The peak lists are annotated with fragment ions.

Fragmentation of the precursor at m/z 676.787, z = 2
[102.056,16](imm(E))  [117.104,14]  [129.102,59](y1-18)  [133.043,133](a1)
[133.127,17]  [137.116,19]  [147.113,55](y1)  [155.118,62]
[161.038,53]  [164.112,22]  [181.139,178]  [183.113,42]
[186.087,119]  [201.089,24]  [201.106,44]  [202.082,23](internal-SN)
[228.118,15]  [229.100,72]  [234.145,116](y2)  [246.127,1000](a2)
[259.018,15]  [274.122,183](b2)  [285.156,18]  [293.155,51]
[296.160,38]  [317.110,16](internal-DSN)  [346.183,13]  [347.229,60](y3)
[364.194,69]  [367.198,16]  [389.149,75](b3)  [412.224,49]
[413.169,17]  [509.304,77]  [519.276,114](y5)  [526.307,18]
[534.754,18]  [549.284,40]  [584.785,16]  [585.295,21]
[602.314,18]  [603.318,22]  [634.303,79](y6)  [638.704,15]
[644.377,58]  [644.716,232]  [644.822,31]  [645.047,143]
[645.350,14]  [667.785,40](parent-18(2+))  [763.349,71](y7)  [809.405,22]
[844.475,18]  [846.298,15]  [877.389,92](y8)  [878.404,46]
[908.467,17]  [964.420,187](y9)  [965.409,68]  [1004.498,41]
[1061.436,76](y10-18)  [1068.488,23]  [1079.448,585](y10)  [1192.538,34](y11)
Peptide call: C[Carbamidomethyl]IDSNEDGDLSK
Match confidence: 99%
Modified residues: carbamidomethylation on C1 | Elemental formula: C52H85N15O25S | Monoisotopic mass: 1351.5562 Da | Matched intensity: 61% | From protein: Tripeptidyl-peptidase 2 (TPP2, P29144) | Position in protein: 209-220 | Organism: Homo sapiens

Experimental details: Sample from Homo sapiens. Sample details: extract: whole proteome; method: triplex SILAC (light/medium/heavy), basic reversed-phase fractionation, Q Exactive; silac mix: light DMSO, medium lenalidomide 1 uM, heavy lenalidomide 10 uM; fraction: 03. Fragmented by HCD.